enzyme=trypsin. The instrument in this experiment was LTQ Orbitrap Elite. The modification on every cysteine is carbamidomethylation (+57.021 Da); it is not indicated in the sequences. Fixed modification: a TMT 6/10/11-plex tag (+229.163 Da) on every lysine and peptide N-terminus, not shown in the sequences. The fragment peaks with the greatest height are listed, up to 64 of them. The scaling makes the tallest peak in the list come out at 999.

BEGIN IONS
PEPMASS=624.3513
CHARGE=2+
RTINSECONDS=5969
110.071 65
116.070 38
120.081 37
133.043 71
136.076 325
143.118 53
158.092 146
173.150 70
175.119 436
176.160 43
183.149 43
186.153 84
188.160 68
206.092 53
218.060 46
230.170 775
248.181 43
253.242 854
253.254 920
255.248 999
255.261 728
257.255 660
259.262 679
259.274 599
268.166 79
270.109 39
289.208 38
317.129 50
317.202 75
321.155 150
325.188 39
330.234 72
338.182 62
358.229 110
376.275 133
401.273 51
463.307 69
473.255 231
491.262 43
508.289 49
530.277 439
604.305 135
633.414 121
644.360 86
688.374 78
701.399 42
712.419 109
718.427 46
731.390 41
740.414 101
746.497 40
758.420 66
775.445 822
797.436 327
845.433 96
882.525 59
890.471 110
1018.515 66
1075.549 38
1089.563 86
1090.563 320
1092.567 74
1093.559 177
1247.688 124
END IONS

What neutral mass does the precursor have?
From (m/z − 1.00728) × 2 we get 1246.688 Da.

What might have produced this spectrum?
QDGPLGLYR - 99%

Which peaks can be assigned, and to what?
| m/z | ion |
|---|---|
| 136.08 | imm Y |
| 158.09 | y1-NH3 |
| 175.12 | y1 |
| 230.17 | cleaved tag |
| 268.17 | GPL internal |
| 270.11 | DGP internal |
| 321.16 | y2-NH3 |
| 325.19 | GPLG internal |
| 330.23 | a1 |
| 338.18 | y2 |
| 358.23 | b1 |
| 473.26 | b2 |
| 491.26 | y4-NH3 |
| 508.29 | y4 |
| 530.28 | b3 |
| 701.40 | y6-NH3 |
| 712.42 | a5 |
| 718.43 | y6 |
| 740.41 | b5 |
| 758.42 | y7-NH3 |
| 775.45 | y7 |
| 797.44 | b6 |
| 890.47 | y8 |
| 1247.69 | parent |